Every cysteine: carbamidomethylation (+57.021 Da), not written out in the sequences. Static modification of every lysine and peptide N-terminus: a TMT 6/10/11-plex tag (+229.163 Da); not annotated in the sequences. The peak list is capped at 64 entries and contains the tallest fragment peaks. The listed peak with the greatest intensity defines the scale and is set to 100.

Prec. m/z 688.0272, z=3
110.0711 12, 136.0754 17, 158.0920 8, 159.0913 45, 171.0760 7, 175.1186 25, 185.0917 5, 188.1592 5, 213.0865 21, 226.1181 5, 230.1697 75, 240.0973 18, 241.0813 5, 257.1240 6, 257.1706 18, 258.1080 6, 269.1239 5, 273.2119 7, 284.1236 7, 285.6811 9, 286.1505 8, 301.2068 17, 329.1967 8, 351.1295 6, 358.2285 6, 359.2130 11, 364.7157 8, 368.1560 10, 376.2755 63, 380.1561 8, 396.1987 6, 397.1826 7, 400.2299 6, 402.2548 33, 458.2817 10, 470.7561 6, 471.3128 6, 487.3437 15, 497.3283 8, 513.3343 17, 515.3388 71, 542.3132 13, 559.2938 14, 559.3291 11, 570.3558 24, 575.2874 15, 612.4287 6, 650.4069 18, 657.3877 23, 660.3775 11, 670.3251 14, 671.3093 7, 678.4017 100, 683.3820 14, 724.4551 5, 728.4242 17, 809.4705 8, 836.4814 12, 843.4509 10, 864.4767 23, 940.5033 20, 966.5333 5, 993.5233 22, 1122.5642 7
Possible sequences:
  ATLYWEEPDASGHK (99%)
Formula: C88[13C]8H142N20[15N]2O28
Monoisotopic mass: 2061.0573 Da
Precursor mass error: +1.2 ppm
Explained intensity: 71%
Bonds covered: 13 of 13
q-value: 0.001
Precursor neutral mass: 2061.060 Da
Stretches of unproven order: none
Fragment ions: b4+ = 678.4017; cleaved tag = 230.1697; b3+ = 515.3388; y1+ = 376.2755; W immonium = 159.0913; b2+ = 402.2548; y3+ = 570.3558; b5+ = 864.4767; y4+ = 657.3877; b6+ = 993.5233; internal-PD = 213.0865; y7+ = 940.5033; y2++ = 257.1706; a4+ = 650.4069; y5+ = 728.4242; y2+ = 513.3343; Y immonium = 136.0754; b1+ = 301.2068; a3+ = 487.3437; a5+ = 836.4814; H immonium = 110.0711; y6+ = 843.4509; y3++ = 285.6811; y5++ = 364.7157; y4++ = 329.1967; b3-H2O+ = 497.3283; a1+ = 273.2119; b7+ = 1122.5642; internal-PDA = 284.1236; y7++ = 470.7561; internal-PD-CO = 185.0917

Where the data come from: Species: Sus scrofa domesticus. Conditions of this sample: material: lung tissue; tmt mix: control and hydrogen sulfide inhalation lung samples; fraction: fraction 4. Cleaved with trypsin. Instrument used: Orbitrap Fusion Lumos. Fragmentation used: HCD.